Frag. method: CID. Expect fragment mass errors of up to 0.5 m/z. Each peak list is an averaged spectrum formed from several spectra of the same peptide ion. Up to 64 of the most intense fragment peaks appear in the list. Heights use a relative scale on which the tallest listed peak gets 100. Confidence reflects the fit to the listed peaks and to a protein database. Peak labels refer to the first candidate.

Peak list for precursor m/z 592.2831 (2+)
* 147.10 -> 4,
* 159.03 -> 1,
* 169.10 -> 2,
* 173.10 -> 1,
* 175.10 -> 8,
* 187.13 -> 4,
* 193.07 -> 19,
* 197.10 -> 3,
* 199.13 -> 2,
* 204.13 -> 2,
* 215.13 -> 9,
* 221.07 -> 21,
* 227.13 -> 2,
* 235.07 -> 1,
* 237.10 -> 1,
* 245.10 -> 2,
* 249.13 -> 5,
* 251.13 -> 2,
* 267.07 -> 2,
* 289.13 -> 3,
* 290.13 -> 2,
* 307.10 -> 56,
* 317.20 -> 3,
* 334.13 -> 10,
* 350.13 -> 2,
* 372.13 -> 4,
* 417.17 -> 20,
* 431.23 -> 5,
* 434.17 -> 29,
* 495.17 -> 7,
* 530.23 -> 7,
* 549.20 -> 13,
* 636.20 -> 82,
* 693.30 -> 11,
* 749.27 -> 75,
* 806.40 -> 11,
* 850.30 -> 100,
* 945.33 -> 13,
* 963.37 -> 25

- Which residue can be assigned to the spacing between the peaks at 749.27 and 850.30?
  They sit 101.03 apart, and that matches threonine (T) (residue mass 101.05).

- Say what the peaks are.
  175.10 y1 +R; 290.13 y2 +D; 434.17 y4 +SG; 549.20 y5 +D; 636.20 y6 +S; 749.27 y7 +L; 850.30 y8 +T; 963.37 y9 +L; 221.07 b2 +GY; 334.13 b3 +L; 945.33 y9-H2O; 317.20 b3-NH3; 530.23 b5-H2O; 193.07 a2; 417.17 b4-H2O or y4-NH3

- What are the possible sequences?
  GYLTLSDSGDR (near certain, 99%)

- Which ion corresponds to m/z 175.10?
  m/z 175.10 corresponds to y1, i.e. the last residue (R), charge 1+.

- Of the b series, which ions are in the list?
  b2 and b3.